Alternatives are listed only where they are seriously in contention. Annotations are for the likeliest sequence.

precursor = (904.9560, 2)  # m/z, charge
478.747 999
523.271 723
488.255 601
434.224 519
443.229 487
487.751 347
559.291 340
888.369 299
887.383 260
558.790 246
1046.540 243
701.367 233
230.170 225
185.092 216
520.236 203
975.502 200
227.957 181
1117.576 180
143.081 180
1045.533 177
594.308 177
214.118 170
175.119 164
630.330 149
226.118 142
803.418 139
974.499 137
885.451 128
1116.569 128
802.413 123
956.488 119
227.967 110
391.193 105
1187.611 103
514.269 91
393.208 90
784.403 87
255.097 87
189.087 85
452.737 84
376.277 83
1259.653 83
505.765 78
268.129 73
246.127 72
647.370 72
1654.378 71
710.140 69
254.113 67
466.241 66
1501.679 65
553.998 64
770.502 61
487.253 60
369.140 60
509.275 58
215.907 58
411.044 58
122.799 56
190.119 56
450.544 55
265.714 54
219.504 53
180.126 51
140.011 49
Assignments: 488.255 (b2) | 559.291 (b3) | 701.367 (b5) | 230.170 (cleaved tag) | 1045.533 (b9) | 214.118 (internal-AAA) | 630.330 (b4) | 974.499 (b8) | 885.451 (b7-H2O) | 1116.569 (b10) | 802.413 (b6) | 956.488 (b8-H2O) | 1187.611 (b11) | 784.403 (b6-H2O)
Possible identities: {"(tmt)-EEAAATTAAAAAATTTSA": 0.99}
PTMs: a TMT 6/10/11-plex tag on the N-terminus; Formula: C71[13C]4H126N19[15N]O31; Error: -1.5 ppm; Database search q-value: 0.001; Order taken from the database: E1-E2, T7-A8, A12-A18

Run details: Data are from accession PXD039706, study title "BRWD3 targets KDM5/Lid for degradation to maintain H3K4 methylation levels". Sample species: Drosophila melanogaster. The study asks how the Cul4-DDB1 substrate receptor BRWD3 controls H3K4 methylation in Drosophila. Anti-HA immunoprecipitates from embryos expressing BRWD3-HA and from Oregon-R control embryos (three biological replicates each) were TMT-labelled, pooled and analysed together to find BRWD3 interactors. Sample conditions: material: embryos; time: 18-24 h after egg laying; extract: anti-HA immunoprecipitation; mixed conditions: BRWD3-HA IP and Oregon-R control IP, 3 replicates each. For digestion, trypsin was used. Precursors were fragmented using HCD; instrument: Orbitrap Fusion.